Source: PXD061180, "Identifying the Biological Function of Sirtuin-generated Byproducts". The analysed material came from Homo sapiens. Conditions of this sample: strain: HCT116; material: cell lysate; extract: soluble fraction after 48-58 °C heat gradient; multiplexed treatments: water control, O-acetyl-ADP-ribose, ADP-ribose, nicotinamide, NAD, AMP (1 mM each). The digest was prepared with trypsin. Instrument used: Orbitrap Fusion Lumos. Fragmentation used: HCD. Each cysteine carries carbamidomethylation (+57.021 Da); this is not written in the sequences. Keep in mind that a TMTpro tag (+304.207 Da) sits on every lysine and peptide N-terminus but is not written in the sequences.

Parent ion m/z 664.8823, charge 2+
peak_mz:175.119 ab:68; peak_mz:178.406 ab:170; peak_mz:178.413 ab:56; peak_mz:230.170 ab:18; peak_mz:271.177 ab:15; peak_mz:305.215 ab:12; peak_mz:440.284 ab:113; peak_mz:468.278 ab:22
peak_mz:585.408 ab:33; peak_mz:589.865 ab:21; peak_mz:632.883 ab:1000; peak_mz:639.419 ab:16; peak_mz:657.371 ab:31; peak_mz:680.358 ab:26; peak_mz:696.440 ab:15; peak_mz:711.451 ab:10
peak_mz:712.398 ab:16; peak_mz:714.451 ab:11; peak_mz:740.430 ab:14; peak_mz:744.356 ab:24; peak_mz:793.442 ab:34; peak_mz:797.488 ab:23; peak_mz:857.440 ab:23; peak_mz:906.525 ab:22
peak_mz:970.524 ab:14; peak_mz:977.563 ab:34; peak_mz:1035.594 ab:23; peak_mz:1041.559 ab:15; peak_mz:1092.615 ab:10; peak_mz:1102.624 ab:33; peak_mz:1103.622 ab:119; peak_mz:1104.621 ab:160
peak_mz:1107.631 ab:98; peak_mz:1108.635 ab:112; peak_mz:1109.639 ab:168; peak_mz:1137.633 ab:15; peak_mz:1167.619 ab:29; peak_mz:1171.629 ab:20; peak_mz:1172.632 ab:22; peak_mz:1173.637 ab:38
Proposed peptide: YM[Oxidation]ELLALR
Estimated confidence: 0.90
Elemental formula: C54[13C]7H102N12[15N]2O16S; Error: +0.4 ppm; Matched intensity: 56%; Bond coverage: 7 of 7; From protein: Myotubularin (MTM1, Q13496); Organism: Homo sapiens; Neutral mass: 1327.750 Da
Fragment matches: {"632.883": "p-CH4SO++", "440.284": "a1+", "175.119": "y1+", "977.563": "b6-CH4SO+", "793.442": "b4-CH4SO+", "585.408": "y5+", "680.358": "b3-CH4SO+", "744.356": "b3+", "857.440": "b4+", "797.488": "y7-CH4SO+", "906.525": "b5-CH4SO+", "468.278": "b1+", "1041.559": "b6+", "696.440": "y6-H2O+", "271.177": "y2-NH3+", "970.524": "b5+", "305.215": "intact tag", "714.451": "y6+"}